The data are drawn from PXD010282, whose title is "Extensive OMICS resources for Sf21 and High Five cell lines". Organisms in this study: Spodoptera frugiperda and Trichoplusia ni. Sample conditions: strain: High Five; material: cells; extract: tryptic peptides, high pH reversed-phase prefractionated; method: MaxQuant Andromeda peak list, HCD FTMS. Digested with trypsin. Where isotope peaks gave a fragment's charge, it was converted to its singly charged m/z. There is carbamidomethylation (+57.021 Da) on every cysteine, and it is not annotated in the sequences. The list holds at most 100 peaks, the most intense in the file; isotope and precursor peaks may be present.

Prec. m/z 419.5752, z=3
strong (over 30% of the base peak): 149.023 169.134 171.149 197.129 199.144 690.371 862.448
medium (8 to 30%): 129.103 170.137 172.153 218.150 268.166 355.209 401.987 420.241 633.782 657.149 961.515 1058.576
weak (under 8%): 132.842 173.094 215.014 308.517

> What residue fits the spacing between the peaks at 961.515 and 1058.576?
The spacing of 97.061 matches proline (P), whose residue mass is 97.053.

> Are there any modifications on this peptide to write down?
Nope.

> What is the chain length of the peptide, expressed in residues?
Residue count: 12.

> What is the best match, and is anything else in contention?
VVPVATPTHHAK
Confidence: almost certain, 99%

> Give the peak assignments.
y(1)-H2O 129.103; VP-CO internal 169.134; VP-CO internal+i 170.137; a(2) 171.149; a(2)+i 172.153; AT internal 173.094; VP internal 197.129; b(2) 199.144; y(2) 218.150; PVA internal 268.166; y(3) 355.209; y(6) 690.371; y(8) 862.448; y(9) 961.515; y(10) 1058.576

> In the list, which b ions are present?
b2.

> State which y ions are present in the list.
y2, y3, y6, y8, y9 and y10.

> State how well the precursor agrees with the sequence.
The expected m/z is 419.5752, making the error +0.1 ppm.

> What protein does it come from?
Cyclin-dependent kinase 12 (LOC118269339, A0A9R0DYR8, Spodoptera frugiperda), residues 752 to 763; number of other genes with the same peptide: 2.